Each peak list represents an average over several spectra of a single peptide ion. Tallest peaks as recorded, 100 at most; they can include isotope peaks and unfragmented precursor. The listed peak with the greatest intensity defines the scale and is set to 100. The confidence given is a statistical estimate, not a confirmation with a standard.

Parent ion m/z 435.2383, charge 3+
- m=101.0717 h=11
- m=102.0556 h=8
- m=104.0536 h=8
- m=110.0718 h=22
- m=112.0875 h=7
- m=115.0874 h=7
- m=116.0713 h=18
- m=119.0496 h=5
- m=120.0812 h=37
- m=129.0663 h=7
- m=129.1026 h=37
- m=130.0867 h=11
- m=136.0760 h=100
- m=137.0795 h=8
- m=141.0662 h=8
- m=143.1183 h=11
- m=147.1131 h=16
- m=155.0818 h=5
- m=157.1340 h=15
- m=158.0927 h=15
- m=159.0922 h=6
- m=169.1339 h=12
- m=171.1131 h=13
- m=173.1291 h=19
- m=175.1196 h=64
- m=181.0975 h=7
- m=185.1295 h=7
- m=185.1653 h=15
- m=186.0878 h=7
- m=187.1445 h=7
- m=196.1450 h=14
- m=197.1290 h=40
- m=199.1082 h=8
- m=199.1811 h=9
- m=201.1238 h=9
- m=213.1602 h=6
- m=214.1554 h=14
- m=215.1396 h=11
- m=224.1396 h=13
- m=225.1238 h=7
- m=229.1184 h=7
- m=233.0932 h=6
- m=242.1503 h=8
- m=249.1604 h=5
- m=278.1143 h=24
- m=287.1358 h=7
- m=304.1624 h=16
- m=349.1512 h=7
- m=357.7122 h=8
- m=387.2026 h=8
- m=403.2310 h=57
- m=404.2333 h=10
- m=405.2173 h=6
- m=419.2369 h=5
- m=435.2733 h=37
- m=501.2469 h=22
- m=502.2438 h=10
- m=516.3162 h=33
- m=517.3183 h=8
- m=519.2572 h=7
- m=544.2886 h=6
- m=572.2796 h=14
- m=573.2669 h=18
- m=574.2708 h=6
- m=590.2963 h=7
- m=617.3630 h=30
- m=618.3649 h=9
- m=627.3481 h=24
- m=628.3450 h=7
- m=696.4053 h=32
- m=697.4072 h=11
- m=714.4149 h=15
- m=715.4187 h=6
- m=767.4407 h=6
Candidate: QLYNAPTIVER, probability 99%
Protein: CTP synthase (pyrG, P0A7E5)
Location: 456-466
Order taken from the database: Q1-L2
Peaks accounted for: 175.1196 y1 | 304.1624 y2 | 403.2310 y3 | 516.3162 y4 | 617.3630 y5 | 714.4149 y6 | 357.7122 y6 2+ | 242.1503 b2 | 405.2173 b3 | 519.2572 b4 | 590.2963 b5 | 158.0927 y1-NH3 | 287.1358 y2-NH3 | 696.4053 y6-H2O | 767.4407 y7-H2O | 224.1396 b2-H2O | 225.1238 b2-NH3 | 387.2026 b3-H2O | 501.2469 b4-H2O | 572.2796 b5-H2O | 573.2669 b5-NH3 | 101.0717 a1 | 214.1554 a2 | 171.1131 internal-PT-CO | 181.0975 internal-PT-H2O | 185.1653 internal-IV-CO | 186.0878 internal-NA | 187.1445 internal-TI-CO | 197.1290 internal-TI-H2O | 199.1082 internal-PT | 201.1238 internal-VE-CO | 213.1602 internal-IV | 215.1396 internal-TI | 229.1184 internal-VE | 278.1143 internal-YN | 349.1512 internal-YNA | 102.0556 Imm-E | 112.0875 Imm-R-NH3 | 136.0760 Imm-Y | 137.0795 Imm-Y M+1 | 404.2333 y3 M+1 | 502.2438 b4-H2O M+1 | 517.3183 y4 M+1 | 574.2708 b5-NH3 M+1 | 618.3649 y5 M+1 | 697.4072 y6-H2O M+1 | 715.4187 y6 M+1

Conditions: Taxonomy: Escherichia coli. The spectra were recorded with HCD fragmentation.